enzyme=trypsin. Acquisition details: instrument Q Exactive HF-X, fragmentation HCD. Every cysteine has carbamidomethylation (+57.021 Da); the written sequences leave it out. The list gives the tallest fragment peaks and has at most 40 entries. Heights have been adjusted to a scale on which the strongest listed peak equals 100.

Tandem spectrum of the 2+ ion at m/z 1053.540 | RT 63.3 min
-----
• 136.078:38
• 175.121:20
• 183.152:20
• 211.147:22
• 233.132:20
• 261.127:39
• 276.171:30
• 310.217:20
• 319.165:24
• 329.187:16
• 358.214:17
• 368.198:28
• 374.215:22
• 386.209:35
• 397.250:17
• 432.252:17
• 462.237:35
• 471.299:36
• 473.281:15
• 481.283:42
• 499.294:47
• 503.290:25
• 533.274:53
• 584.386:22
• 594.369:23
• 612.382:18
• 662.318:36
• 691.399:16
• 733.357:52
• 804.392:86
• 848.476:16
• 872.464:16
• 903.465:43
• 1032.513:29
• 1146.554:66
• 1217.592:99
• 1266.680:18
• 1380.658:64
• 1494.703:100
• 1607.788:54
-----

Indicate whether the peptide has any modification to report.
Modifications to report: none.

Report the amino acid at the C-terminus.
Residue: arginine (R).

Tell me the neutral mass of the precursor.
2105.065 Da [(m/z − 1.00728) × 2].

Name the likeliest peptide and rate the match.
GIGSALLNYANEVAAEAGETR - very high, 99%

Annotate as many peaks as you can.
- 136.078: imm. Y
- 175.121: y1
- 276.171: y2
- 329.187: IGSA internal
- 358.214: a5
- 368.198: b5-H2O
- 386.209: b5
- 462.237: y4
- 471.299: a6
- 481.283: b6-H2O
- 499.294: b6
- 533.274: y5
- 584.386: a7
- 594.369: b7-H2O
- 612.382: b7
- 662.318: y6
- 733.357: y7
- 804.392: y8
- 872.464: b9-NH3
- 903.465: y9
- 1032.513: y10
- 1146.554: y11
- 1217.592: y12
- 1380.658: y13
- 1494.703: y14
- 1607.788: y15

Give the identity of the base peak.
m/z 1494.703 is labelled y14, which refers to the last 14 residues (NYANEVAAEAGETR), charge 1+.

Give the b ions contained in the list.
b5, b6 and b7.